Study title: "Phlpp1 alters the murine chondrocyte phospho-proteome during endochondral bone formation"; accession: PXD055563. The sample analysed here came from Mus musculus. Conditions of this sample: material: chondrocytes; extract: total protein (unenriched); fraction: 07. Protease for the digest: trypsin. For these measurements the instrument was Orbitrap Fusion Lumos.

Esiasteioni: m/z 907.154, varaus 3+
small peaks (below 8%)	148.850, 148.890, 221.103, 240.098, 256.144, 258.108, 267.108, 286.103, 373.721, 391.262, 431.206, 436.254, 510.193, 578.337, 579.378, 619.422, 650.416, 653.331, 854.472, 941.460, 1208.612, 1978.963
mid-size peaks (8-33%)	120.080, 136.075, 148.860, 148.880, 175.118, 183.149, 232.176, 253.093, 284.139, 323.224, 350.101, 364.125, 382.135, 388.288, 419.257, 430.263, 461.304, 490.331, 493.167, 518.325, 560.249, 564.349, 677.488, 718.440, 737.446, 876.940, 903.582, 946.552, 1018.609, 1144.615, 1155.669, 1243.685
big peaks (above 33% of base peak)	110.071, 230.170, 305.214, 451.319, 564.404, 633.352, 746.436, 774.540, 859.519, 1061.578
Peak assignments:
110.071 → imm H
240.098 → int(QE-H2O)
253.093 → int(HD)
258.108 → int(QE)
267.108 → int(EH)
305.214 → intact tag
350.101 → int(SDM[+15.9949])
364.125 → int(EHD-H2O)
382.135 → int(EHD)
391.262 → a1
419.257 → b1
451.319 → y1
490.331 → a2
510.193 → int(QEHD)
518.325 → b2
564.404 → y2
578.337 → y7++
633.352 → b3
677.488 → y3
718.440 → a4
746.436 → b4
774.540 → y4
859.519 → b5
903.582 → y5
946.552 → b6
1018.609 → y6
1061.578 → b7
1144.615 → b8-CH4SO
1155.669 → y7
1208.612 → b8
1243.685 → b9-CH4SO
1978.963 → b15-CH4SO
Match: [+304.2071]-NVDLLSDM[+15.9949]VQEHDEPILK[+304.2071]
ID confidence: 99%
PTMs: a TMTpro tag on the N-terminus, oxidation on M8 and a TMTpro tag on K18
Chemical formula: C106[13C]14H197N25[15N]4O39S
Theoretical neutral mass: 2718.4395 Da
Share of listed intensity explained: 71%
Cleavages seen: 15 of 17
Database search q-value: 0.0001
Protein match: Nucleosome assembly protein 1-like 1 (Nap1l1, P28656)
Position in protein: 177-194
Observed mass: 2718.440 Da
Residues the ladder does not order: V9-E11